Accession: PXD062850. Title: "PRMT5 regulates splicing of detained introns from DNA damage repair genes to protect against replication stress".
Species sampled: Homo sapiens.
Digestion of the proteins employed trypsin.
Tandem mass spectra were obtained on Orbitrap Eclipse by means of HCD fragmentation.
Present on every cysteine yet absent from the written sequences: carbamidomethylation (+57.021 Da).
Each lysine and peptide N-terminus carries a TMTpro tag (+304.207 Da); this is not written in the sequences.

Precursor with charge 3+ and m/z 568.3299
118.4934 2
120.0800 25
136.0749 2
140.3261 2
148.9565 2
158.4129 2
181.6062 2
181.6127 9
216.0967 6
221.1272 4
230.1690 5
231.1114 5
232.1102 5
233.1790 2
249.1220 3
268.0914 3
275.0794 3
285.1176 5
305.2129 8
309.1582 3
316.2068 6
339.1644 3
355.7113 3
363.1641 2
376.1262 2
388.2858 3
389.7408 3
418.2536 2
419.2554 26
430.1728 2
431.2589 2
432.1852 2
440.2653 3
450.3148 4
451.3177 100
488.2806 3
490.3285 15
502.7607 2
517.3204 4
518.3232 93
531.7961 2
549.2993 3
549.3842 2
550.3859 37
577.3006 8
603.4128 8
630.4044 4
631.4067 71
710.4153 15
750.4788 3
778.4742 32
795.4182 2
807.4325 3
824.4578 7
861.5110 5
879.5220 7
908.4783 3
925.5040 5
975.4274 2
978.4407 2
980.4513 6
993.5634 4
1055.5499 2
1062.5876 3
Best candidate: NVIFTNCVK 99%
Monoisotopic mass: 1701.9733 Da; Error: -3.2 ppm; Matched intensity: 81%; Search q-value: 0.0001; Taxon: Homo sapiens; Order not fixed by the main ion series: none
Assignments:
- 120.08: F immonium
- 216.10: internal TN
- 221.13: internal FT-CO
- 231.11: internal FT-H2O
- 249.12: internal FT
- 275.08: internal NC
- 305.21: cleaved tag
- 355.71: y3^2
- 363.16: internal FTN
- 376.13: internal TNC
- 419.26: b1
- 451.32: y1
- 490.33: a2
- 518.32: b2
- 550.39: y2
- 603.41: a3
- 631.41: b3
- 710.42: y3
- 750.48: a4
- 778.47: b4
- 807.43: y4-NH3
- 824.46: y4
- 861.51: b5-H2O
- 879.52: b5
- 908.48: y5-NH3
- 925.50: y5
- 993.56: b6
- 1055.55: y6-NH3